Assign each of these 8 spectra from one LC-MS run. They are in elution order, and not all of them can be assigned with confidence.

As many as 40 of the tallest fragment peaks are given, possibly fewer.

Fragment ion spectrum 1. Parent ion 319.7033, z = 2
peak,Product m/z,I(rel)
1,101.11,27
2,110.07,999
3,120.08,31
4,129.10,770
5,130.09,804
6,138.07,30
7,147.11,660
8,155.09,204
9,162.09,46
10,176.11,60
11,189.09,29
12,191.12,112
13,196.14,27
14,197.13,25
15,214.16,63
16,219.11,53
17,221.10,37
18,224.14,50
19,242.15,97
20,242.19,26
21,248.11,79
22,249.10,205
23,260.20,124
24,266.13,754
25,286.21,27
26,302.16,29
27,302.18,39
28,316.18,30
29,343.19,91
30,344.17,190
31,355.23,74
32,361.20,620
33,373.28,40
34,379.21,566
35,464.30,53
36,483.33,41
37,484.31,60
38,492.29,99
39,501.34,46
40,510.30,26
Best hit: no confident match

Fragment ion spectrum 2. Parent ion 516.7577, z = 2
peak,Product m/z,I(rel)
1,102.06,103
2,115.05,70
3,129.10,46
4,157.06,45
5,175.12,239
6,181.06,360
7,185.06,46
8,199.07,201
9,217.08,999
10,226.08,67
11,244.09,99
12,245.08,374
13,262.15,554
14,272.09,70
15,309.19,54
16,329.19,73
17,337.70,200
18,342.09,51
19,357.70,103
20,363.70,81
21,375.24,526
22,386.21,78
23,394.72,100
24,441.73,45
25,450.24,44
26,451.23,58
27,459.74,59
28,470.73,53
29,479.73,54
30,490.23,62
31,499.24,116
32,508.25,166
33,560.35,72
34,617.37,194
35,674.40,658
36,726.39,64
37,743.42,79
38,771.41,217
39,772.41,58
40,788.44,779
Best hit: EDGGGKDRAK - 0.35
Explained peaks:
102.06  a1
115.05  internal GG
129.10  y1-H2O
217.08  a2
245.08  b2
309.19  y5^2+
329.19  y6-NH3^2+
337.70  y6^2+
357.70  y7-NH3^2+
386.21  y8-NH3^2+
394.72  y8^2+
508.25  parent-NH3^2+
617.37  y5
674.40  y6
771.41  y8-NH3
788.44  y8

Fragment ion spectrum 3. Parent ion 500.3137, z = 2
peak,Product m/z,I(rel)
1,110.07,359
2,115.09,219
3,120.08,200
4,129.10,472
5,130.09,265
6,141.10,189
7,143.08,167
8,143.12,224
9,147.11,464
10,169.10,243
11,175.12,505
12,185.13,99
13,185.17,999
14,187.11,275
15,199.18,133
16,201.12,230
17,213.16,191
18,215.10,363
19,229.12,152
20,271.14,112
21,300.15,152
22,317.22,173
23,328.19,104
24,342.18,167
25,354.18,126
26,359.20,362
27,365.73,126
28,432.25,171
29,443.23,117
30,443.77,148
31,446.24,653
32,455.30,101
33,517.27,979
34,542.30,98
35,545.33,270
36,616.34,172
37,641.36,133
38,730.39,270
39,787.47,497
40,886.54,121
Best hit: LVK(gg)IDAVK - 0.98
Explained peaks:
129.10  y1-H2O
130.09  y1-NH3
147.11  y1
185.17  a2
213.16  b2
300.15  internal IDA
317.22  y3
432.25  y4
443.77  y7^2+
455.30  b3
542.30  internal K(gg)IDA
545.33  y5
787.47  y6
886.54  y7

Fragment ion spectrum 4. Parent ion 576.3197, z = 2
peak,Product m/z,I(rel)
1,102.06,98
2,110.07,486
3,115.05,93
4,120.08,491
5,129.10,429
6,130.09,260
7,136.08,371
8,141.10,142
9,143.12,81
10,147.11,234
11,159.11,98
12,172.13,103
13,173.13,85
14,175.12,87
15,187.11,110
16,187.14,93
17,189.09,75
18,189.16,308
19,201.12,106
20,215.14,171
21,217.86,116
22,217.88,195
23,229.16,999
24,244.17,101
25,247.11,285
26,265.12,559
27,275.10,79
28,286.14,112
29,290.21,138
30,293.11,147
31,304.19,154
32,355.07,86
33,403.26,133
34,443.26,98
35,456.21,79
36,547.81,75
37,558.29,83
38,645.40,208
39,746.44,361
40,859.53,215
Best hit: unknown

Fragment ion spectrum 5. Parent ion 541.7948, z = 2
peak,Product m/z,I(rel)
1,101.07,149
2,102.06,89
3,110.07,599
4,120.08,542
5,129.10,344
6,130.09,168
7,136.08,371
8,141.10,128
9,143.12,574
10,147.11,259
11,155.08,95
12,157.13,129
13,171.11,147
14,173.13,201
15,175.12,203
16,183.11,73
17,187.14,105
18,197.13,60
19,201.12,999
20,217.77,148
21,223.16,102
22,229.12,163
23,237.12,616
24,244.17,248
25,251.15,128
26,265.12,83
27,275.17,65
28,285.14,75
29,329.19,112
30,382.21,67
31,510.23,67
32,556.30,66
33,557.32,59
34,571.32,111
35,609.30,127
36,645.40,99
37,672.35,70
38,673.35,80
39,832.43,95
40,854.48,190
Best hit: unknown

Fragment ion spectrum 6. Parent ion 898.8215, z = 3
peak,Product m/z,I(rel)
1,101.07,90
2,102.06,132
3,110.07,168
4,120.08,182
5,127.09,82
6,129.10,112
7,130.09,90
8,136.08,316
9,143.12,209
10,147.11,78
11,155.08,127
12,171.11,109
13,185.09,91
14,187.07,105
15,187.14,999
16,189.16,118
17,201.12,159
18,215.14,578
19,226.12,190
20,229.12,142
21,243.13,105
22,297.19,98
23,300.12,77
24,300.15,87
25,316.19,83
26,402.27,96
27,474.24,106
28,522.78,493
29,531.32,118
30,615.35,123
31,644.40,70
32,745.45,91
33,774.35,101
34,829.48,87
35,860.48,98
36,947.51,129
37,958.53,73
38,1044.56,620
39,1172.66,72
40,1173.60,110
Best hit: unidentified

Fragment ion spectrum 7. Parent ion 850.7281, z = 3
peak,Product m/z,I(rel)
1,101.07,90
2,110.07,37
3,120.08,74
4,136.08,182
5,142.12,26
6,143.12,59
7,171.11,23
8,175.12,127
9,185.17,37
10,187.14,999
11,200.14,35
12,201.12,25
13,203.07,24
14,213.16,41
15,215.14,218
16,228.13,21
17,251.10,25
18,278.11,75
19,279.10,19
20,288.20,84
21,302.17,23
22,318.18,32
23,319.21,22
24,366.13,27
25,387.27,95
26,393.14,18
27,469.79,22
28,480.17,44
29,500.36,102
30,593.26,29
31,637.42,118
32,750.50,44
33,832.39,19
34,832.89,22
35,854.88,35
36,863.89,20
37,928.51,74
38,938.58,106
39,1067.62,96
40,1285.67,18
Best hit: unknown

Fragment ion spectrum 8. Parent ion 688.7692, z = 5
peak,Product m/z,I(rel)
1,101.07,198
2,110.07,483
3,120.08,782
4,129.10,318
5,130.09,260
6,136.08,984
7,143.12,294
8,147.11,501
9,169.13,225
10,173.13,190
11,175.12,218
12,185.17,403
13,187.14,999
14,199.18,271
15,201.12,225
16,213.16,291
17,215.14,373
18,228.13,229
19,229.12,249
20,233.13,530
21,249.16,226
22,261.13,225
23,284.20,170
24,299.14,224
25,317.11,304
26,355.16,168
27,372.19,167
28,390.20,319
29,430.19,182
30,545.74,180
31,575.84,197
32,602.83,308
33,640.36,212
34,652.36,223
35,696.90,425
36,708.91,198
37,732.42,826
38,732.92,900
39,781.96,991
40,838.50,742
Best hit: not identified

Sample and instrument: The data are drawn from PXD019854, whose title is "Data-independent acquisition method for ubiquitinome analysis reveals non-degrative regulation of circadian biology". The sample material stems from Homo sapiens. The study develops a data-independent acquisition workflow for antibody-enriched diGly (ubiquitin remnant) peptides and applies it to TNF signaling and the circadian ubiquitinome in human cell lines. Digestion: trypsin. Spectra from Q Exactive, fragmentation method HCD.